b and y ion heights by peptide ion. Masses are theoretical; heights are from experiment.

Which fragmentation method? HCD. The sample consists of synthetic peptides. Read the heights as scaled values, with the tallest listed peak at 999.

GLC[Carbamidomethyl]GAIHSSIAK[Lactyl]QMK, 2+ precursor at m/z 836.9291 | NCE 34
147.113|521 y1
171.113|123 b2
278.153|378 y2
388.165|177 b4
406.212|201 y3
459.202|131 b5
498.750|75 b10^2
551.290|338 y9^2
606.328|322 y4
607.832|59 y10^2
671.861|128 y12^2
677.365|369 y5
790.449|125 y6
877.481|279 y7
883.409|55 b9
964.513|944 y8
1101.572|999 y9
1214.656|224 y10
1285.693|67 y11
1342.715|245 y12

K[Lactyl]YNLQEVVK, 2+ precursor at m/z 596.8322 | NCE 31
147.113|999 y1
246.181|292 y2
296.160|21 b4^2
345.250|121 y3
364.187|255 b2
474.292|125 y4
478.230|86 b3
591.314|26 b4
602.351|133 y5
715.435|117 y6
719.372|81 b5
829.478|375 y7
992.541|99 y8

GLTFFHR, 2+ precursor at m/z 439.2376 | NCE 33
171.113|355 b2
175.119|995 y1
272.160|107 b3
303.661|89 y4^2
312.178|337 y2
354.185|78 y5^2
459.246|853 y3
606.315|815 y4
707.362|999 y5

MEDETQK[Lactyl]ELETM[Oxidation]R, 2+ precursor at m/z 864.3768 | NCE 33
175.119|999 y1
261.090|436 b2
322.154|254 y2
376.117|517 b3
423.202|415 y3
552.245|471 y4
665.329|330 y5
794.371|573 y6
994.487|284 y7

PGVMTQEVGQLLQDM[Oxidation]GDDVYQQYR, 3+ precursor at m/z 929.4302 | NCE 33
155.081|468 b2
175.119|999 y1
254.150|724 b3
338.182|267 y2
466.241|227 y3
743.339|289 b7
757.363|428 y5
842.408|283 b8
856.431|311 y6
1027.488|441 b10
1143.506|594 y9

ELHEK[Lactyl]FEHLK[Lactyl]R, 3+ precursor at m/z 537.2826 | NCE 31
175.119|940 y1
243.134|174 b2
313.193|601 y4^2
375.235|352 y2
377.714|95 y5^2
380.193|427 b3
451.248|396 y6^2
488.319|999 y3
509.235|96 b4
551.306|676 y7^2
561.764|72 b8^2
615.828|948 y8^2
618.306|23 b9^2
625.378|641 y4
684.357|826 y9^2
709.352|191 b5
718.364|17 b10^2
740.899|66 y10^2
754.421|248 y5
856.420|107 b6
901.489|275 y6
1101.605|120 y7
1122.521|33 b8
1230.648|48 y8

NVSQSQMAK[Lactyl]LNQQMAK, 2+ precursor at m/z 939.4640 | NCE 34
147.113|238 y1
214.119|859 b2
218.150|325 y2
301.151|195 b3
349.190|256 y3
429.209|99 b4
477.249|264 y4
516.241|179 b5
605.308|211 y5
719.350|801 y6
832.435|999 y7
1032.551|779 y8
1103.588|742 y9
1234.628|518 y10
1362.687|194 y11
1449.719|394 y12

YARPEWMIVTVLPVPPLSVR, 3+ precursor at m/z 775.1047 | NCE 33
175.119|171 y1
274.187|13 y2
286.182|13 y5^2
334.708|177 y6^2
391.209|22 b3
467.716|83 b7^2
524.258|154 b8^2
571.356|32 y5
573.792|23 b9^2
617.304|23 b5
624.316|57 b10^2
668.409|220 y6
767.477|36 y7
803.383|62 b6
864.530|999 y8
934.424|263 b7
977.614|173 y9
1047.508|181 b8
1076.683|38 y10
1146.576|70 b9
1177.730|43 y11
1247.624|53 b10
1346.693|78 b11
1459.777|41 b12